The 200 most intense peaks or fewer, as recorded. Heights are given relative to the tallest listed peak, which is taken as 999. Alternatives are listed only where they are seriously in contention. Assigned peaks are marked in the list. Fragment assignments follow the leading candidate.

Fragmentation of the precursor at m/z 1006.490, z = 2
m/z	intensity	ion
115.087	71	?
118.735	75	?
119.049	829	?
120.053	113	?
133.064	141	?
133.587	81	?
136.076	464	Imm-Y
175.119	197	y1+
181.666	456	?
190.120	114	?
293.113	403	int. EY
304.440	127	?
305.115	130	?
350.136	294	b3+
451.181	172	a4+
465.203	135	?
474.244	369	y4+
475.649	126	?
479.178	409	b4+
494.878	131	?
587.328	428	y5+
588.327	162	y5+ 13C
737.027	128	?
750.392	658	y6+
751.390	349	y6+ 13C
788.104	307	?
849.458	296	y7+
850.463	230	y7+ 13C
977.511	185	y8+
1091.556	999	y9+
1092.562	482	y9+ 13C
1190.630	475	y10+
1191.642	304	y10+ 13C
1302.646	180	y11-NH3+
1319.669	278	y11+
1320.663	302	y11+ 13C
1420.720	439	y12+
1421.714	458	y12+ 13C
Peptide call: GEYEITEVNQVYLNQGR
Match probability: 0.99
Elemental formula: C87H134N24O31
Monoisotopic mass: 2010.9647 Da
Share of listed intensity explained: 74%
Bond coverage: 12 of 16
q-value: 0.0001
From protein: Glucose-1-phosphate thymidylyltransferase (rmlA, P9WH13)
Protein positions: 192-208
Species: Mycobacterium tuberculosis
Neutral mass: 2010.965 Da

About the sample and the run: The biological material was derived from Mycobacterium tuberculosis H37Rv. Cultures induced with anhydrotetracycline 36 h, labelled with azidohomoalanine 12 h; newly synthesized proteins captured on alkyne click-chemistry resin, on-column trypsin digestion; label-free LC-MS/MS on Orbitrap Eclipse. Digest: trypsin. Run on Orbitrap Eclipse.